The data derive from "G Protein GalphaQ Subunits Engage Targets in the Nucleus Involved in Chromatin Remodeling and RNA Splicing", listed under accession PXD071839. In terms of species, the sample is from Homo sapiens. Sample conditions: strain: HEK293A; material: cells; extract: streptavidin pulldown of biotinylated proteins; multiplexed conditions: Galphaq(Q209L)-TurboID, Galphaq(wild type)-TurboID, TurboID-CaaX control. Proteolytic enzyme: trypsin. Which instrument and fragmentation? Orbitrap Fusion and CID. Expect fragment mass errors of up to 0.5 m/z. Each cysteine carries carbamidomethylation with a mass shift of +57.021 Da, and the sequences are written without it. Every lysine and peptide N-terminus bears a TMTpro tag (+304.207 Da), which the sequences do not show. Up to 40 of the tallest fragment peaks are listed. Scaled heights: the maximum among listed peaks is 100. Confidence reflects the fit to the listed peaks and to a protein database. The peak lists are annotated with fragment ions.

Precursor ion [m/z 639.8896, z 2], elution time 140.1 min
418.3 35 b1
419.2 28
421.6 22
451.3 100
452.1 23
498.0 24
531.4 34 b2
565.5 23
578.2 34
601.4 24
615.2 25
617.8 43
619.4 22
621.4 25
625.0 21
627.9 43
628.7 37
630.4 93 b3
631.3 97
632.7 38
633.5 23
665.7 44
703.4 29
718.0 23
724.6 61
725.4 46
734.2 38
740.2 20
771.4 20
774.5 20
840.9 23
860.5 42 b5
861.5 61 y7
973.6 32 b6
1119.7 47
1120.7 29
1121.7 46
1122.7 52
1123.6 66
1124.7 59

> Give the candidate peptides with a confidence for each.
LLVTELMR 0.95